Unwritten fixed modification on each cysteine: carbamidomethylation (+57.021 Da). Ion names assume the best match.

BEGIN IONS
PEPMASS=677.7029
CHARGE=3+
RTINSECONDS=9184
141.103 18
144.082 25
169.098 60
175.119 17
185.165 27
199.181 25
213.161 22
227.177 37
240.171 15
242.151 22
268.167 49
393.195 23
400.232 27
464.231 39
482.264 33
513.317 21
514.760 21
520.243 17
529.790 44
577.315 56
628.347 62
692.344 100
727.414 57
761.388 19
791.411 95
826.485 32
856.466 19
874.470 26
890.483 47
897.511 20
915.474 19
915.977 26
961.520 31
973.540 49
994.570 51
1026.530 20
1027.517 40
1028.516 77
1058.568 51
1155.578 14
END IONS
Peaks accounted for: [(692.344, "y6"), (791.411, "y7"), (628.347, "y6-CH4SO"), (169.098, "int PA"), (727.414, "y7-CH4SO"), (577.315, "y5"), (994.570, "y10-CH4SO"), (1058.568, "y10"), (973.540, "b9"), (268.167, "int VPA"), (890.483, "y8"), (529.790, "y10(2+)"), (464.231, "y4"), (227.177, "int IL"), (482.264, "int PAVVD"), (826.485, "y8-CH4SO"), (961.520, "y9"), (400.232, "y4-CH4SO"), (185.165, "a2"), (874.470, "b8"), (199.181, "int IL-CO"), (393.195, "y3"), (242.151, "int LQ"), (213.161, "b2"), (513.317, "y5-CH4SO"), (856.466, "b8-H2O"), (141.103, "int PA-CO"), (175.119, "y1")]
Top candidate: VILQDFTGVPAVVDLAAM[+15.9949]R (firm, 99%)
Formula: C91H151N23O27S
Calculated mass: 2030.0870 Da
Precursor error: -0.1 ppm
Matched intensity: 78%
Cleavages seen: 11 of 18
Protein's organism: Caenorhabditis elegans
Observed mass: 2030.087 Da

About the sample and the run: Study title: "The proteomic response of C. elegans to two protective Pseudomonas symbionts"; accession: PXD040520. Organism(s): Caenorhabditis elegans. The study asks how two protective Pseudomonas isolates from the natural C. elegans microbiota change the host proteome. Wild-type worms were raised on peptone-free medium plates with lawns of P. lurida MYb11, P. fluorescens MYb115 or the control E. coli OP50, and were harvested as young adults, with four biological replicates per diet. The sample: material: whole body; genotype: wild type; treatment: Pseudomonas lurida MYb11; time: 12 h post L4 (young adult); medium: peptone-free medium plates. Proteins were digested with trypsin. Acquired on Orbitrap Fusion Lumos with HCD.